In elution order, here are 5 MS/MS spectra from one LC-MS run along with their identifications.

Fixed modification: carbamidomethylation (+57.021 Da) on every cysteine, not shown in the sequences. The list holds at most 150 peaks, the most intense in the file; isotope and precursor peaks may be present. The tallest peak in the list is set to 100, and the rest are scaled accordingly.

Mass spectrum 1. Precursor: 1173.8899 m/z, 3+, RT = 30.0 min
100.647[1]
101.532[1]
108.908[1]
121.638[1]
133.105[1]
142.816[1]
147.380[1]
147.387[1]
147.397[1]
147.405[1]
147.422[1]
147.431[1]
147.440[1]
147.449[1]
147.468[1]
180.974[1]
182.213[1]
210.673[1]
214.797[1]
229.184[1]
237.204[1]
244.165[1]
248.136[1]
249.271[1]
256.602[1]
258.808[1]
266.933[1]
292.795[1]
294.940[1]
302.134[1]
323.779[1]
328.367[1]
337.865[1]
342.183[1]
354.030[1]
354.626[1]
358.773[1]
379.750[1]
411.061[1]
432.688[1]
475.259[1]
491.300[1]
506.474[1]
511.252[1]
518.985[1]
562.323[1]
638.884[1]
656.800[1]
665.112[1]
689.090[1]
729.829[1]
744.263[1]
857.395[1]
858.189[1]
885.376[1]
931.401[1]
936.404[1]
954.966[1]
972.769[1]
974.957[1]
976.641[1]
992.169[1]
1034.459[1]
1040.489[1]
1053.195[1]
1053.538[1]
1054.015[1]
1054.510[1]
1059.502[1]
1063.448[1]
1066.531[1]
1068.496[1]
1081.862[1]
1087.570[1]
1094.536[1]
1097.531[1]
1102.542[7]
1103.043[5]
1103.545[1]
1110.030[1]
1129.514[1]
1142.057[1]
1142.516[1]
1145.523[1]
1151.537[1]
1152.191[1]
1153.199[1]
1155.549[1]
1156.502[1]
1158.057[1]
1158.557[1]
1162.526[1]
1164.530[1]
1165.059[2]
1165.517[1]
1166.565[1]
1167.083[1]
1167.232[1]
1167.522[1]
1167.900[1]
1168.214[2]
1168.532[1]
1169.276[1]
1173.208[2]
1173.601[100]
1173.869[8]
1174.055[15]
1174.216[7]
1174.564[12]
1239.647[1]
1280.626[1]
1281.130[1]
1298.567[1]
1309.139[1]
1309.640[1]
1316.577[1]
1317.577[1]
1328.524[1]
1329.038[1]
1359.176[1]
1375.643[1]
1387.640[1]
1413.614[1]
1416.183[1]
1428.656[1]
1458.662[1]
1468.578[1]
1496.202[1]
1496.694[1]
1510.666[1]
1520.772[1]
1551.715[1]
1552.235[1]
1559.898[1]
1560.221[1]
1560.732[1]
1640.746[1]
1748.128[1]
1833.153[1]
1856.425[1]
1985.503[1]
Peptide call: ETAVQCDVGDLQPPPAKPASPAQVQSSQDGGCPK 90%
Error: +2.1 ppm; Share of listed intensity explained: 13%; Neutral mass: 3518.648 Da
Matched peaks:
  244.165 y2+
  302.134 b3+
  491.300 internal PPPAK
  511.252 b5-H2O+
  729.829 y14++
  857.395 y17++
  885.376 b8-H2O+
  1054.015 y21++
  1054.510 y21++ isotope
  1063.448 y10+
  1102.542 y22++
  1103.043 y22++ isotope
  1103.545 y22++ 2nd isotope
  1158.057 y23-NH3++
  1158.557 y23-NH3++ isotope
  1166.565 y23++
  1168.214 prec-NH3+++
  1280.626 y25++
  1281.130 y25++ isotope
  1298.567 b12-H2O+
  1309.139 y26++
  1309.640 y26++ isotope
  1316.577 b12+
  1317.577 b12+ isotope
  1416.183 y28++
  1458.662 y14+
  1496.202 y29++
  1496.694 y29++ isotope
  1551.715 y30-NH3++

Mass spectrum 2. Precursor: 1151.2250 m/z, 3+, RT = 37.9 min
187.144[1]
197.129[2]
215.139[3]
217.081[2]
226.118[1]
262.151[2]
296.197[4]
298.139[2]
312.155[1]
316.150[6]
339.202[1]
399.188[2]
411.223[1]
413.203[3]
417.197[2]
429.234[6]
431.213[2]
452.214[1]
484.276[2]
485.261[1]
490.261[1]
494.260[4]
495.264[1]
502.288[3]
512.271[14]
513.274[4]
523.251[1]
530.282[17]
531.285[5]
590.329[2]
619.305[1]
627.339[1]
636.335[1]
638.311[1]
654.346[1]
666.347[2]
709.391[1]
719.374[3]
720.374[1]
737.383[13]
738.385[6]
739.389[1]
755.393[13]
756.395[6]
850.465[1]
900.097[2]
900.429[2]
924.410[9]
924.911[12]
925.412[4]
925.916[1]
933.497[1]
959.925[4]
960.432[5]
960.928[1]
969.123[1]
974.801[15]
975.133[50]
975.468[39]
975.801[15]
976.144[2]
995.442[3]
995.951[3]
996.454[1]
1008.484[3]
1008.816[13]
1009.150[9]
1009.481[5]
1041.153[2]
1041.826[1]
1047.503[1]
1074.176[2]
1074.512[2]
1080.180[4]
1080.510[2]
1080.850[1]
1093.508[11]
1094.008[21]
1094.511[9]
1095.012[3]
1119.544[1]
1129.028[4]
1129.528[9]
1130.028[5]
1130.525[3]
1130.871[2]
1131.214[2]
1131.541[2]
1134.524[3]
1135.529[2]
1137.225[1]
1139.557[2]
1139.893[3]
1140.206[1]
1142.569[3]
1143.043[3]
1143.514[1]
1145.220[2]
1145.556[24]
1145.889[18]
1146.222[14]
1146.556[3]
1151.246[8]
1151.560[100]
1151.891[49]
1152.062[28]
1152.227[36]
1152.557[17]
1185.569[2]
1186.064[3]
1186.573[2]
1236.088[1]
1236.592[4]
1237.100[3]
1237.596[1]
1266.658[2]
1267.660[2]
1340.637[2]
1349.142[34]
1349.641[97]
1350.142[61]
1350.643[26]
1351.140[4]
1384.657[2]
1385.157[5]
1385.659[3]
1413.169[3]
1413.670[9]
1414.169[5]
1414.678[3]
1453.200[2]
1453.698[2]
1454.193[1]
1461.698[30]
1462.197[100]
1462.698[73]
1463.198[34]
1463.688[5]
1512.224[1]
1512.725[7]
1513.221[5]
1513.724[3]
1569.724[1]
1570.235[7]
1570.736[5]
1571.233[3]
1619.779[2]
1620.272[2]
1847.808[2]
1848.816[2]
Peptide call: LTVDTPGAPETLAPVAAPEEDKDSEAEVEVESR 99%
Error: +0.2 ppm; Share of listed intensity explained: 60%; Neutral mass: 3450.653 Da
Matched peaks:
  187.144 a2+
  197.129 b2-H2O+
  215.139 b2+
  226.118 internal PGA
  262.151 y2+
  296.197 b3-H2O+
  298.139 internal APE
  316.150 internal TVD
  339.202 internal APVA
  399.188 internal APET
  411.223 b4-H2O+
  413.203 internal VDTP
  417.197 internal TVDT
  429.234 b4+
  452.214 internal PGAPE
  490.261 y4+
  502.288 a5+
  512.271 b5-H2O+
  513.274 b5-H2O+ isotope
  530.282 b5+
  531.285 b5+ isotope
  619.305 y5+
  627.339 b6+
  666.347 b7-H2O+
  737.383 b8-H2O+
  738.385 b8-H2O+ isotope
  739.389 b8-H2O+ 2nd isotope
  755.393 b8+
  756.395 b8+ isotope
  924.410 y16++
  924.911 y16++ isotope
  925.412 y16++ 2nd isotope
  925.916 y16++ 3rd isotope
  959.925 y17++
  960.432 y17++ isotope
  960.928 y17++ 2nd isotope
  995.442 y18++
  995.951 y18++ isotope
  996.454 y18++ 2nd isotope
  1093.508 y20++
  1094.008 y20++ isotope
  1094.511 y20++ 2nd isotope
  1095.012 y20++ 3rd isotope
  1129.028 y21++
  1129.528 y21++ isotope
  1130.028 y21++ 2nd isotope
  1130.525 y21++ 3rd isotope
  1134.524 y10+
  1135.529 y10+ isotope
  1145.220 prec-H2O+++
  1145.556 prec-NH3+++
  1145.889 prec-NH3+++ isotope
  1146.222 prec-NH3+++ 2nd isotope
  1146.556 prec-NH3+++ 3rd isotope
  1185.569 y22++
  1186.064 y22++ isotope
  1186.573 y22++ 2nd isotope
  1236.088 y23++
  1266.658 b13+
  1267.660 b13+ isotope
  1340.637 y25-NH3++
  1349.142 y25++
  1349.641 y25++ isotope
  1350.142 y25++ 2nd isotope
  1350.643 y25++ 3rd isotope
  1384.657 y26++
  1385.157 y26++ isotope
  1385.659 y26++ 2nd isotope
  1413.169 y27++
  1461.698 y28++
  1462.197 y28++ isotope
  1462.698 y28++ 2nd isotope
  1463.198 y28++ 3rd isotope
  1512.224 y29++
  1569.724 y30++
  1847.808 y16+
  1848.816 y16+ isotope

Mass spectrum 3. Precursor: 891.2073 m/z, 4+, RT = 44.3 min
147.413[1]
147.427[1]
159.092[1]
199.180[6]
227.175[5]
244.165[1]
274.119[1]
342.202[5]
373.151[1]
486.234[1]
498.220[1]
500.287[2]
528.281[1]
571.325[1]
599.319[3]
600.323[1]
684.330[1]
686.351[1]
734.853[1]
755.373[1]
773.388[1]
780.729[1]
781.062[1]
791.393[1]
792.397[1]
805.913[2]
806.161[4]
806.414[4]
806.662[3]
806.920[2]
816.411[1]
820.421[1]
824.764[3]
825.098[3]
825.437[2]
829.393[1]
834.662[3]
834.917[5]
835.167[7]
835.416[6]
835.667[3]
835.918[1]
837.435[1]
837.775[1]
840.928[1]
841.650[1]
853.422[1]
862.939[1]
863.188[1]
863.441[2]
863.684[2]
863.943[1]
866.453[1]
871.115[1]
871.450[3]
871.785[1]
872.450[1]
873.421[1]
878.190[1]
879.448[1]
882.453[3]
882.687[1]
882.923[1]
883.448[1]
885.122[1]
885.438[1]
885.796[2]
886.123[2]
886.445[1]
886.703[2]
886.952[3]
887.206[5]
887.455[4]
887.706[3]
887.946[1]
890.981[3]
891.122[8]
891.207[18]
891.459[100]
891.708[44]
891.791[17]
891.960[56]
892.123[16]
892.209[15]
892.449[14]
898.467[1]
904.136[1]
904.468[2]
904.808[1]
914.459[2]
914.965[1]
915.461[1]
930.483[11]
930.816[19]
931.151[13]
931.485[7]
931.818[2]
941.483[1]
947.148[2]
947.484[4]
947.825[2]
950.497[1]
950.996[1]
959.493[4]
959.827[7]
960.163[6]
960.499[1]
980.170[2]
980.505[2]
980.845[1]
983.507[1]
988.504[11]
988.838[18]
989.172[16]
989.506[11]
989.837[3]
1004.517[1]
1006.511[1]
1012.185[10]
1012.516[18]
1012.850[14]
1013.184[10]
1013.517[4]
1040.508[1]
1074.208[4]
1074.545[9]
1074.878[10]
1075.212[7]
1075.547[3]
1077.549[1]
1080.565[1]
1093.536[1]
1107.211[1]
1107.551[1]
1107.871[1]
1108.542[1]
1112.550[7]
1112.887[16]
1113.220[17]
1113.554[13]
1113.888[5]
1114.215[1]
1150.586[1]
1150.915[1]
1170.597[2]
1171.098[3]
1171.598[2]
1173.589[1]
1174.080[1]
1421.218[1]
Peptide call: LLDWASSPPHLQFNKFVLTGYRPASSGSGCLR 90%
Error: +0.4 ppm; Share of listed intensity explained: 49%; Neutral mass: 3560.800 Da
Matched peaks:
  159.092 W immonium
  199.180 a2+
  227.175 b2+
  342.202 b3+
  373.151 internal DWA
  486.234 internal LDWA
  500.287 a4+
  528.281 b4+
  571.325 a5+
  599.319 b5+
  600.323 b5+ isotope
  684.330 y13++
  686.351 b6+
  734.853 y14++
  755.373 b7-H2O+
  773.388 b7+
  791.393 y15++
  805.913 y29++++
  806.161 y29++++ isotope
  806.414 y29++++ 2nd isotope
  806.662 y29++++ 3rd isotope
  834.662 y30++++
  834.917 y30++++ isotope
  835.167 y30++++ 2nd isotope
  835.416 y30++++ 3rd isotope
  840.928 y16++
  862.939 y31++++
  863.188 y31++++ isotope
  863.441 y31++++ 2nd isotope
  886.703 prec-H2O++++
  886.952 prec-NH3++++
  887.206 prec-NH3++++ isotope
  887.455 prec-NH3++++ 2nd isotope
  887.706 prec-NH3++++ 3rd isotope
  891.207 prec++++
  914.459 y17++
  914.965 y17++ isotope
  915.461 y17++ 2nd isotope
  930.483 y25+++
  930.816 y25+++ isotope
  931.151 y25+++ 2nd isotope
  931.485 y25+++ 3rd isotope
  941.483 b16++
  959.493 y26+++
  959.827 y26+++ isotope
  960.163 y26+++ 2nd isotope
  960.499 y26+++ 3rd isotope
  988.504 y27+++
  988.838 y27+++ isotope
  989.172 y27+++ 2nd isotope
  989.506 y27+++ 3rd isotope
  1012.185 y28+++
  1012.516 y28+++ isotope
  1012.850 y28+++ 2nd isotope
  1013.184 y28+++ 3rd isotope
  1074.208 y29+++
  1074.545 y29+++ isotope
  1074.878 y29+++ 2nd isotope
  1075.212 y29+++ 3rd isotope
  1112.550 y30+++
  1112.887 y30+++ isotope
  1113.220 y30+++ 2nd isotope
  1113.554 y30+++ 3rd isotope

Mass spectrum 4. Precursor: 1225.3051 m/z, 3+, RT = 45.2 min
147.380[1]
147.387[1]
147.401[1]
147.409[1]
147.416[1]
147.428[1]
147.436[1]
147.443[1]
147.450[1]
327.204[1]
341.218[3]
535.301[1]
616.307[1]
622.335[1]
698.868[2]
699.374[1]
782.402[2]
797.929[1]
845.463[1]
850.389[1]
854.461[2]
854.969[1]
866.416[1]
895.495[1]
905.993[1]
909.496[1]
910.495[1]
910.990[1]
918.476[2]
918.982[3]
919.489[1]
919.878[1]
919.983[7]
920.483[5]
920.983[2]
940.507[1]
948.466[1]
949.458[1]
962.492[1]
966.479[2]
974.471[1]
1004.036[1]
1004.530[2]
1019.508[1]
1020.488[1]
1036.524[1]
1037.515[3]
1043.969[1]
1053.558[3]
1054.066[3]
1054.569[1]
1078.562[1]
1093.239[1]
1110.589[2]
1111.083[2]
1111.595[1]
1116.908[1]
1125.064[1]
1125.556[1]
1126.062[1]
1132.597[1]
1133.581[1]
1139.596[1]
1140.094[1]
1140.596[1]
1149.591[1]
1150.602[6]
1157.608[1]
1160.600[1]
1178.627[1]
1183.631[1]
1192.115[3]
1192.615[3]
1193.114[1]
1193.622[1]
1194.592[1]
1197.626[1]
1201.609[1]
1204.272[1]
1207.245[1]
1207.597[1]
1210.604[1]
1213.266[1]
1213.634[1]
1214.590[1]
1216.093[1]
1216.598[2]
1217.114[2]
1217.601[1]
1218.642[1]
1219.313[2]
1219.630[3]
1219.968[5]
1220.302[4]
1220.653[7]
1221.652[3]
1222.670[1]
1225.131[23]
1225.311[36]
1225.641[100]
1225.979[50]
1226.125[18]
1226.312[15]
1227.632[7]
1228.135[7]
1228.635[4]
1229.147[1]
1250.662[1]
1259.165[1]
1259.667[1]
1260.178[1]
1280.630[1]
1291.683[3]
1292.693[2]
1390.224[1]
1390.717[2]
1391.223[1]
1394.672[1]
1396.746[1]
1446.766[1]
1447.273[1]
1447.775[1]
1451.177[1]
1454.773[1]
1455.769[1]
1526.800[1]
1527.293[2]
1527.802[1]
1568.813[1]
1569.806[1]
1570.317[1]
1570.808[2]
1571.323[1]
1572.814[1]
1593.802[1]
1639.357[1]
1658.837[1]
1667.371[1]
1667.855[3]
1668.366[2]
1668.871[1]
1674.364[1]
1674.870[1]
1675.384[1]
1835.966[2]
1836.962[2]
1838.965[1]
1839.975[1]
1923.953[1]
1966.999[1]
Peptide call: NLVAHSPLTSHPAAPTLMPAVNYAPLDLPGSAEPPK 90%
Error: -1.1 ppm; Share of listed intensity explained: 78%; Neutral mass: 3672.893 Da
Matched peaks:
  327.204 b3+
  341.218 y3+
  535.301 b5+
  616.307 internal PAVNYA
  622.335 b6+
  698.868 b14++
  699.374 b14++ isotope
  782.402 y8+
  797.929 b16++
  845.463 b17-H2O++
  854.461 b17++
  854.969 b17++ isotope
  895.495 y9+
  909.496 y18-H2O++
  918.476 y18++
  918.982 y18++ isotope
  919.489 y18++ 2nd isotope
  919.983 b18++
  920.483 b18++ isotope
  920.983 b18++ 2nd isotope
  1004.036 b20++
  1004.530 b20++ isotope
  1053.558 b21++
  1054.066 b21++ isotope
  1054.569 b21++ 2nd isotope
  1110.589 b22++
  1111.083 b22++ isotope
  1139.596 y22++
  1140.094 y22++ isotope
  1140.596 y22++ 2nd isotope
  1157.608 b11+
  1192.115 b23++
  1192.615 b23++ isotope
  1193.114 b23++ 2nd isotope
  1193.622 b23++ 3rd isotope
  1201.609 y24-H2O++
  1218.642 b24-H2O++
  1219.313 prec-H2O+++
  1219.630 prec-NH3+++
  1219.968 prec-NH3+++ isotope
  1220.302 prec-NH3+++ 2nd isotope
  1220.653 y12+
  1221.652 y12+ isotope
  1225.311 prec+++
  1225.641 prec+++ isotope
  1225.979 prec+++ 2nd isotope
  1226.312 prec+++ 3rd isotope
  1227.632 b24++
  1228.135 b24++ isotope
  1228.635 b24++ 2nd isotope
  1229.147 b24++ 3rd isotope
  1250.662 y25-NH3++
  1259.165 y25++
  1259.667 y25++ isotope
  1260.178 y25++ 2nd isotope
  1291.683 y13+
  1292.693 y13+ isotope
  1390.224 b27++
  1390.717 b27++ isotope
  1391.223 b27++ 2nd isotope
  1396.746 b14+
  1446.766 b28++
  1447.273 b28++ isotope
  1447.775 b28++ 2nd isotope
  1454.773 y14+
  1455.769 y14+ isotope
  1526.800 y30++
  1527.293 y30++ isotope
  1527.802 y30++ 2nd isotope
  1568.813 y15+
  1569.806 y15+ isotope
  1570.808 y15+ 2nd isotope
  1593.802 b32-H2O++
  1658.837 b33-NH3++
  1667.371 b33++
  1674.364 y33++
  1674.870 y33++ isotope
  1675.384 y33++ 2nd isotope
  1835.966 y18+
  1836.962 y18+ isotope
  1838.965 b18+
  1839.975 b18+ isotope
  1966.999 y19+

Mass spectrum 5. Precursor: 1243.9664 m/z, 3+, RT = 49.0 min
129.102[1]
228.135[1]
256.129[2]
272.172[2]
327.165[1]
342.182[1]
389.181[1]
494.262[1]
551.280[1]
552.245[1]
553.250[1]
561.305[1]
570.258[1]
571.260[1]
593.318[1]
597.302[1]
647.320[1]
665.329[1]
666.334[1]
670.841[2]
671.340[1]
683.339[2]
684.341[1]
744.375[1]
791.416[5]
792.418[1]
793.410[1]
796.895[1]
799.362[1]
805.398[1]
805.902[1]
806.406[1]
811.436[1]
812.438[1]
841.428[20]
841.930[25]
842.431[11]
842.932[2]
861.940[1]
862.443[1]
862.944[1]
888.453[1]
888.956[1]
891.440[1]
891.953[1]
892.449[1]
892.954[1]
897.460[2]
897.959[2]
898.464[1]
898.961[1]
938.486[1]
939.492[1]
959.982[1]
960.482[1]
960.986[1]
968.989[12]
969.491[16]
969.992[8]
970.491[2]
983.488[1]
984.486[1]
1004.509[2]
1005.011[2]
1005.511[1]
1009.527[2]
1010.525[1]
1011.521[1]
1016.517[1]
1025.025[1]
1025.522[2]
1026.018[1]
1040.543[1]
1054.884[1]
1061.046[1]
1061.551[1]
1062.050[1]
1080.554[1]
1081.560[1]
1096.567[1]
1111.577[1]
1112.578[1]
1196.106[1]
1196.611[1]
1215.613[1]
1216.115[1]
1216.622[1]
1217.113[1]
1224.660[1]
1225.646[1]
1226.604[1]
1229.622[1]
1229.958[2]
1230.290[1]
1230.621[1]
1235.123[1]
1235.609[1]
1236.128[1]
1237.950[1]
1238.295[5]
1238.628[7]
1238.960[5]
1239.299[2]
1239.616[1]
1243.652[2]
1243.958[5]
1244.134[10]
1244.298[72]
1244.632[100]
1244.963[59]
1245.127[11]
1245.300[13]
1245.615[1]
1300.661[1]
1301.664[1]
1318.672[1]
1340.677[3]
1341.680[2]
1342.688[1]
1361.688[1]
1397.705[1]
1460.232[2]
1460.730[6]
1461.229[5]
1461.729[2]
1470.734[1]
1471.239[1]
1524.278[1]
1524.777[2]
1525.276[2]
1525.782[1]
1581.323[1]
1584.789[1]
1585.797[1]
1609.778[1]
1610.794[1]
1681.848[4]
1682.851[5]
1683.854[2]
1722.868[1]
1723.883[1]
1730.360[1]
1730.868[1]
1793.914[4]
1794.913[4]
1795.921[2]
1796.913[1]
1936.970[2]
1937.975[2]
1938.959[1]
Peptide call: AFTSYIKPTSFGPPDLAPGTPPFPYAAFPTPSHPR 99%
Error: +2.8 ppm; Share of listed intensity explained: 44%; Neutral mass: 3728.877 Da
Matched peaks:
  256.129 internal PGT
  272.172 y2+
  327.165 internal APGT
  342.182 internal PPF
  389.181 b4-H2O+
  494.262 internal PPDLA
  551.280 internal PDLAPG
  552.245 b5-H2O+
  553.250 b5-H2O+ isotope
  570.258 b5+
  571.260 b5+ isotope
  593.318 y5+
  597.302 internal PGTPPF
  647.320 internal PFPYAA
  665.329 b6-H2O+
  666.334 b6-H2O+ isotope
  670.841 y12++
  671.340 y12++ isotope
  683.339 b6+
  684.341 b6+ isotope
  744.375 y13++
  791.416 y7+
  792.418 y7+ isotope
  796.895 b15-NH3++
  805.398 b15++
  805.902 b15++ isotope
  806.406 b15++ 2nd isotope
  811.436 b7+
  812.438 b7+ isotope
  841.428 y15++
  841.930 y15++ isotope
  842.431 y15++ 2nd isotope
  842.932 y15++ 3rd isotope
  861.940 b16++
  862.443 b16++ isotope
  862.944 b16++ 2nd isotope
  888.453 b17-H2O++
  888.956 b17-NH3++
  891.953 y16++
  892.449 y16++ isotope
  892.954 y16++ 2nd isotope
  897.460 b17++
  897.959 b17++ isotope
  898.464 b17++ 2nd isotope
  898.961 b17++ 3rd isotope
  938.486 y8+
  939.492 y8+ isotope
  959.982 y18-H2O++
  960.482 y18-H2O++ isotope
  960.986 y18-H2O++ 2nd isotope
  968.989 y18++
  969.491 y18++ isotope
  969.992 y18++ 2nd isotope
  970.491 y18++ 3rd isotope
  1004.509 y19++
  1005.011 y19++ isotope
  1005.511 y19++ 2nd isotope
  1009.527 b9+
  1010.525 b9+ isotope
  1011.521 b9+ 2nd isotope
  1016.517 b20-NH3++
  1025.025 b20++
  1025.522 b20++ isotope
  1026.018 b20++ 2nd isotope
  1061.046 y20++
  1061.551 y20++ isotope
  1062.050 y20++ 2nd isotope
  1080.554 y10+
  1081.560 y10+ isotope
  1096.567 b10+
  1215.613 y23++
  1216.115 y23++ isotope
  1216.622 y23++ 2nd isotope
  1217.113 y23++ 3rd isotope
  1226.604 b11-NH3+
  1235.123 b24-H2O++
  1235.609 b24-NH3++
  1237.950 prec-H2O+++
  1238.295 prec-NH3+++
  1238.628 prec-NH3+++ isotope
  1238.960 prec-NH3+++ 2nd isotope
  1239.299 prec-NH3+++ 3rd isotope
  1243.958 prec+++
  1300.661 b12+
  1301.664 b12+ isotope
  1340.677 y12+
  1341.680 y12+ isotope
  1342.688 y12+ 2nd isotope
  1460.232 y28++
  1524.278 y29++
  1524.777 y29++ isotope
  1525.276 y29++ 2nd isotope
  1525.782 y29++ 3rd isotope
  1584.789 y14+
  1585.797 y14+ isotope
  1609.778 b15+
  1610.794 b15+ isotope
  1681.848 y15+
  1682.851 y15+ isotope
  1683.854 y15+ 2nd isotope
  1722.868 b16+
  1723.883 b16+ isotope
  1793.914 b17+
  1794.913 b17+ isotope
  1795.921 b17+ 2nd isotope
  1796.913 b17+ 3rd isotope
  1936.970 y18+
  1937.975 y18+ isotope

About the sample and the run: Experimental condition: run type: standard. Spectra were acquired by HCD fragmentation. Origin: chemical peptide synthesis.